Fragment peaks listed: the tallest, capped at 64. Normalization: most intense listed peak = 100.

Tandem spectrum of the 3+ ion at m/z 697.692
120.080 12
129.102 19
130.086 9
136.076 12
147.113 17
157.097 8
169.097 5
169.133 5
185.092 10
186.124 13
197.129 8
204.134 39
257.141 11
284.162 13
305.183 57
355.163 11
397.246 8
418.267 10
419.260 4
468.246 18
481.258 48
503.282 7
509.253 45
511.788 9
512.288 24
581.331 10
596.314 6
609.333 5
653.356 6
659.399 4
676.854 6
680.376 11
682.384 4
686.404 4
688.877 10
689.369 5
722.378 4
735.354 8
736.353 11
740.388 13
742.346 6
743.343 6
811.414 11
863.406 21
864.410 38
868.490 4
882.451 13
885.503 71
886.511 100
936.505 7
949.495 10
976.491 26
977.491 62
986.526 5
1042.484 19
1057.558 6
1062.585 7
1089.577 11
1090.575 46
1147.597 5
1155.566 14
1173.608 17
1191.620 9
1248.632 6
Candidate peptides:
- SPVLLDDPVLC(cam)AMANK(cam)YK: more likely than not
Neutral mass: 2090.054 Da
Fragment matches: {"129.102": "y(1)-H2O", "1042.484": "y(8)", "147.113": "y(1)", "1155.566": "y(9)", "882.451": "y(7)", "284.162": "b(3)", "740.388": "b(7)", "136.076": "Imm-Y", "680.376": "y(5)", "811.414": "y(6)", "185.092": "b(2)", "1191.620": "b(11)-H2O", "130.086": "y(1)-NH3", "157.097": "a(2)", "397.246": "b(4)", "936.505": "b(9)", "609.333": "y(4)", "722.378": "b(7)-H2O"}

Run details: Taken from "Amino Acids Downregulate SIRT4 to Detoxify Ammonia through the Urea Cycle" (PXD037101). The sample was obtained from Mus musculus. Sample details: material: liver; extract: carbamyl-lysine peptide immunoenrichment. Enzyme used for proteolysis: trypsin. Instrument and fragmentation method: Orbitrap Fusion Lumos, HCD.